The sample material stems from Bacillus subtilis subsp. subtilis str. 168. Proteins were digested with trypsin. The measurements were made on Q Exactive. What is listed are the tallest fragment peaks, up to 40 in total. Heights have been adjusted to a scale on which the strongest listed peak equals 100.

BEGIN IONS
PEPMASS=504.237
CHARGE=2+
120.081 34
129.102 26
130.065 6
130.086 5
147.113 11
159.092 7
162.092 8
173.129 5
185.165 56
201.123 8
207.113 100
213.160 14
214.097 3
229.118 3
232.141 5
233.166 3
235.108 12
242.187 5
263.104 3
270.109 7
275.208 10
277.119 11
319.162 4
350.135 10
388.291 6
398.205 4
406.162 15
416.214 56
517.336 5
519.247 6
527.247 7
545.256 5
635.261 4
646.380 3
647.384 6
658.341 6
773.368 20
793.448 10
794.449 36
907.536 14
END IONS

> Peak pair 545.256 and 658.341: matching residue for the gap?
Observed 113.085, residue mass 113.084, matched to leucine or isoleucine (L/I).

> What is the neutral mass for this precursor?
The m/z less the proton mass (1.00728), all multiplied by 2, is 1006.459 Da.

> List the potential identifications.
SFDIEPGDK
Estimated confidence: firm, 99%

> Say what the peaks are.
imm(F) 120.081 | y1-H2O 129.102 | y1-NH3 130.086 | y1 147.113 | internal-DI-CO 201.123 | a2 207.113 | internal-DI 229.118 | b2 235.108 | internal-FD 263.104 | internal-PGD 270.109 | y3 319.162 | b3 350.135 | y4-H2O 398.205 | y4 416.214 | y5-H2O 527.247 | y5 545.256 | y6 658.341 | y7 773.368

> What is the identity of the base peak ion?
m/z 207.113 represents a2, namely the first 2 residues (SF), charge 1+, minus CO.

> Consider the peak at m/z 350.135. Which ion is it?
m/z 350.135 represents b3, namely the first 3 residues (SFD), charge 1+.

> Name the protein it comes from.
Protein phosphatase PrpC (prpC, O34779), residues 181 to 189.